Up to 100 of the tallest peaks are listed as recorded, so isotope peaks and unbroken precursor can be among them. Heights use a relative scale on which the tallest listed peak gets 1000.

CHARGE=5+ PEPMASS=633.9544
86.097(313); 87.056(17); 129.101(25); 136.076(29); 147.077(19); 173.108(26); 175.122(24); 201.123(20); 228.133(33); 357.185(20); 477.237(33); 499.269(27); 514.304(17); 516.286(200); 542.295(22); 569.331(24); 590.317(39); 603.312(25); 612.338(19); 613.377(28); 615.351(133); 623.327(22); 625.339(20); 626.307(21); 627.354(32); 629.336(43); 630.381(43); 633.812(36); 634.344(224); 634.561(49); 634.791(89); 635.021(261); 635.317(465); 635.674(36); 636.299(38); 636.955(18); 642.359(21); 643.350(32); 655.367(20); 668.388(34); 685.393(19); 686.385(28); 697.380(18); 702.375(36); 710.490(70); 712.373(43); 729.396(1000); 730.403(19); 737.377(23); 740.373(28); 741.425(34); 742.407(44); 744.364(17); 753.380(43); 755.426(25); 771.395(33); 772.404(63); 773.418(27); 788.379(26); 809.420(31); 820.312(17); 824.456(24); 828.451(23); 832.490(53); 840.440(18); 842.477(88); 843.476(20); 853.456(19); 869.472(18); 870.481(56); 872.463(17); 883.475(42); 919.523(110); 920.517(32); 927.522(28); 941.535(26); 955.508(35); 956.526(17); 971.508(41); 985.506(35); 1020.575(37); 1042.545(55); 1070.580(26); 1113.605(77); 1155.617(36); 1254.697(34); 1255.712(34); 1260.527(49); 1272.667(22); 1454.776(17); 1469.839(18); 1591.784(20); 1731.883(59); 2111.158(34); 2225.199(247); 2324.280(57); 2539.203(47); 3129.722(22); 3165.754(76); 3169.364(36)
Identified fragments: 175.122 is y1; 516.286 is y4; 615.351 is y5; 729.396 is y6; 842.477 is y7; 941.535 is y8; 685.393 is y12 2+; 956.526 is y17 2+; 201.123 is b2; 870.481 is b8; 927.522 is b9; 1042.545 is b10; 1155.617 is b11; 1254.697 is b12; 642.359 is b18 3+; 1020.575 is b19 2+; 2111.158 is b20; 2225.199 is b21; 742.407 is b21 3+; 2324.280 is b22; 499.269 is y4-NH3; 712.373 is y6-NH3; 612.338 is y11-H2O 2+; 853.456 is b8-NH3; 3165.754 is precursor; 228.133 is int. VQ; 86.097 is imm L/I; 87.056 is imm N; 730.403 is y6 iso1; 843.476 is y7 iso1
Candidates, best first: {"LSELAKVEGDIVTVQTLKDANVINVNVQR": "99%"}
PTMs: none
Chemical formula: C137H237N39O46
Monoisotopic mass: 3164.7405 Da
Precursor error: -1.5 ppm
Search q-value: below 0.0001
Species: Pseudomonas fluorescens

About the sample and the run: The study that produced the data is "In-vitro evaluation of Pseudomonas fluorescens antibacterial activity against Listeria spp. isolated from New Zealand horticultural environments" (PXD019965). The sample was obtained from Pseudomonas fluorescens. Recorded for this sample: material: cells; medium: BHI broth; time: 24 h growth; extract: whole-cell lysate, tryptic digest. Enzyme: trypsin. Recorded on TripleTOF 6600.